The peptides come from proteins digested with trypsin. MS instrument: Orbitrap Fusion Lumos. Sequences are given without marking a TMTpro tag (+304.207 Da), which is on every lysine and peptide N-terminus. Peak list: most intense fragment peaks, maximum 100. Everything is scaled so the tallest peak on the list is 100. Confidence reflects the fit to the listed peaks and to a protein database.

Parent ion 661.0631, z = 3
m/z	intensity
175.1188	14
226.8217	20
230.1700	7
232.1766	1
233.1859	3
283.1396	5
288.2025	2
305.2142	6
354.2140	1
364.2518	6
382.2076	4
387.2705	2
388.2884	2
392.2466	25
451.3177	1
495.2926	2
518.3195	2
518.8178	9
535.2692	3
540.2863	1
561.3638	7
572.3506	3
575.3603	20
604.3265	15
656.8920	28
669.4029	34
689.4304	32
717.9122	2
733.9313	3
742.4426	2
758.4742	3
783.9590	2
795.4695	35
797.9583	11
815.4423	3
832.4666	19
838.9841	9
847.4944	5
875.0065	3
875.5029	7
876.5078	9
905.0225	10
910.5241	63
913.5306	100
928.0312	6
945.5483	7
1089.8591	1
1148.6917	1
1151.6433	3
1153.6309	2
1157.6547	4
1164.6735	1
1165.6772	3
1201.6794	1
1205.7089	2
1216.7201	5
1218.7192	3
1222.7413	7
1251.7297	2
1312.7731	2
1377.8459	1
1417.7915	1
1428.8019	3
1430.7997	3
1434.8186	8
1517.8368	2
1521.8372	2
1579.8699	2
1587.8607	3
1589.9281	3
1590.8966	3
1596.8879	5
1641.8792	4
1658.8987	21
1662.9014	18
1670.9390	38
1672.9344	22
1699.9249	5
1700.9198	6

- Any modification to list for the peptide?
  None.

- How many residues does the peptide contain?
  The peptide is 12 residues long.

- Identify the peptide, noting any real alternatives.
  SPDKIYPGQVLR
Assignment confidence: high

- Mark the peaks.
  795.4695  y11(2+)
669.4029  y6
689.4304  y9(2+)
656.8920  b6(2+)
392.2466  b1
575.3603  b5(2+)
832.4666  y7
604.3265  b3
175.1188  y1
797.9583  b9(2+)
518.8178  b4(2+)
838.9841  b10-NH3(2+)
945.5483  y8
305.2142  whole tag
364.2518  a1
283.1396  internal PGQ
847.4944  b10(2+)
382.2076  internal PGQV
572.3506  y5
815.4423  y7-NH3
1589.9281  y11
758.4742  internal PDKI
733.9313  b8(2+)
288.2025  y2
495.2926  internal PGQVL
1312.7731  b6
387.2705  y3
1377.8459  y9

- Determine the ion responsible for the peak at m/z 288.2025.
  The annotation at m/z 288.2025 is y2, which stands for the last 2 residues (LR), charge 1+.

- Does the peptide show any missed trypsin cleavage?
  No cut occurred after K4, so the count is 1.